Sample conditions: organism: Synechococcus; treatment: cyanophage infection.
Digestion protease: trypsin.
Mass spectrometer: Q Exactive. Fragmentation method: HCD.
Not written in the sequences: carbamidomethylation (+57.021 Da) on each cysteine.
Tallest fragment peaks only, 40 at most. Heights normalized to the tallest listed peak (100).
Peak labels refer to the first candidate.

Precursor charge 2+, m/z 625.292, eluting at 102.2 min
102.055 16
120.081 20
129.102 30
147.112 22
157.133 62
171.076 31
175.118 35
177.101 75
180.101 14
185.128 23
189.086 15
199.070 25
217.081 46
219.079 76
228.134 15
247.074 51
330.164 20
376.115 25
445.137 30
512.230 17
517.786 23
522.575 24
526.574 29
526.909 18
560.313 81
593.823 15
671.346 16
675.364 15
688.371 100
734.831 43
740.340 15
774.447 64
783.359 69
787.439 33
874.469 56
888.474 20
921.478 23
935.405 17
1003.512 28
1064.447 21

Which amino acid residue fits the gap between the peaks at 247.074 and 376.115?
The gap equals 129.041 and corresponds to glutamate (E), which has a residue mass of 129.043.

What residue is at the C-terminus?
R = arginine.

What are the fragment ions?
{"y1+": 175.12, "y5+": 560.31, "y6+": 688.37, "y7+": 787.44, "y8+": 874.47, "y9+": 1003.51, "b2+": 247.07, "b3+": 376.12, "y6-NH3+": 671.35, "b4-H2O+": 445.14, "a2+": 219.08, "immonium E": 102.06}

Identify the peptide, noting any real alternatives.
DMESVQGSIQR
Match confidence: near certain

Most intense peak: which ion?
What appears at m/z 688.371 is y6+, namely the last 6 residues (QGSIQR), charge 1+.

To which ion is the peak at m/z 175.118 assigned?
Peak m/z 175.118 -> y1+: the last residue (R), charge 1+.